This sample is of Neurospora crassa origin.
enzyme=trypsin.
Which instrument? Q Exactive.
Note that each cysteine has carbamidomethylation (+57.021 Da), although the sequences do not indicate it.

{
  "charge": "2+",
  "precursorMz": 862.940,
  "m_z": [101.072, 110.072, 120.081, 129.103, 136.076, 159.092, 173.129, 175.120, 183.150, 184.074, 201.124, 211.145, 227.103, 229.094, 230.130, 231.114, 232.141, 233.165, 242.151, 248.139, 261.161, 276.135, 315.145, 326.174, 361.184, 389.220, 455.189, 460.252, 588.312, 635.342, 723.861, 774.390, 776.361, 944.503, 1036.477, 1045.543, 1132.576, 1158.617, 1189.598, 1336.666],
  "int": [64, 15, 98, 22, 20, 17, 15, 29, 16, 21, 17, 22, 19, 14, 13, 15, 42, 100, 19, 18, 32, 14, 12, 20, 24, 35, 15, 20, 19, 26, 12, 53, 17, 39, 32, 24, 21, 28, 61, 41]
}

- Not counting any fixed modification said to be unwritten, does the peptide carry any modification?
  No reportable modification.

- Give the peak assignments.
  175.120: y1, 232.141: y2, 361.184: y3, 460.252: y4, 588.312: y5, 774.390: y6, 944.503: y8, 1045.543: y9, 1132.576: y10, 1189.598: y11, 1336.666: y12, 261.161: b2, 389.220: b3, 723.861: y13-18^2+, 233.165: a2, 242.151: int(IQ), 248.139: int(QF-28), 276.135: int(QF), 315.145: int(WQ), 101.072: imm Q, 120.081: imm F, 159.092: imm W

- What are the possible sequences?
  1) FIQFGSTGIWQVEGR (high)

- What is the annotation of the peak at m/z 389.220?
  The ion at m/z 389.220 is b3, corresponding to the first 3 residues (FIQ), charge 1+.